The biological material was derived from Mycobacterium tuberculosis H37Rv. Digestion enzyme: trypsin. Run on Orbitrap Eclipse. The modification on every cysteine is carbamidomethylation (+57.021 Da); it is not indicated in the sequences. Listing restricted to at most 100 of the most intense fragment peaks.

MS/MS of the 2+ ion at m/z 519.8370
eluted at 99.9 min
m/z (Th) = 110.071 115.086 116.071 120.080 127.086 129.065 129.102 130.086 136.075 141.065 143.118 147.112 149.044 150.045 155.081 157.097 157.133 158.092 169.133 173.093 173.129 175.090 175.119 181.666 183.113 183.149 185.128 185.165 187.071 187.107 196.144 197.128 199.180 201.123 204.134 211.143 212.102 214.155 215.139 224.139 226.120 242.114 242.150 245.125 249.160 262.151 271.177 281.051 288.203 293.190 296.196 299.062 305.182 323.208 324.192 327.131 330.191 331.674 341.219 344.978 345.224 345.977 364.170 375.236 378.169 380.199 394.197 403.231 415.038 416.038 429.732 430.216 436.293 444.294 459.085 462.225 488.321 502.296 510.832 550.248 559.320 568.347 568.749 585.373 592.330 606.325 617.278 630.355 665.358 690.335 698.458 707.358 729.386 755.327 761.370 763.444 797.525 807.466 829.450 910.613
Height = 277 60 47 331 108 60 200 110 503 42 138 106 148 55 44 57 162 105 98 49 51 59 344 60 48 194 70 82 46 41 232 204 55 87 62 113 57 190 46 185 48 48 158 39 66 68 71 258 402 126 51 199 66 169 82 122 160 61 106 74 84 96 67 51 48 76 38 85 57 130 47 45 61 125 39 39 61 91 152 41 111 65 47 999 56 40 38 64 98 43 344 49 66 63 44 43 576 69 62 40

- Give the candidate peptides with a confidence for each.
  QLVLPLISR
Assignment confidence: confident

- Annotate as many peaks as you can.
  158.092 = y(1)-NH3, 175.119 = y(1), 214.155 = a(2), 224.139 = b(2)-H2O, 242.150 = b(2), 245.125 = y(2)-NH3, 262.151 = y(2), 293.190 = y(5)²⁺, 323.208 = b(3)-H2O, 324.192 = b(3)-NH3, 341.219 = b(3), 375.236 = y(3), 436.293 = b(4)-H2O, 488.321 = y(4), 510.832 = precursor-H2O²⁺, 568.347 = y(5)-NH3, 585.373 = y(5), 698.458 = y(6), 797.525 = y(7), 910.613 = y(8)

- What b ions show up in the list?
  b2 and b3.

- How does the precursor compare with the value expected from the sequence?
  Calc. m/z 519.8371, error -0.3 ppm.

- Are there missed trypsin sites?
  Zero.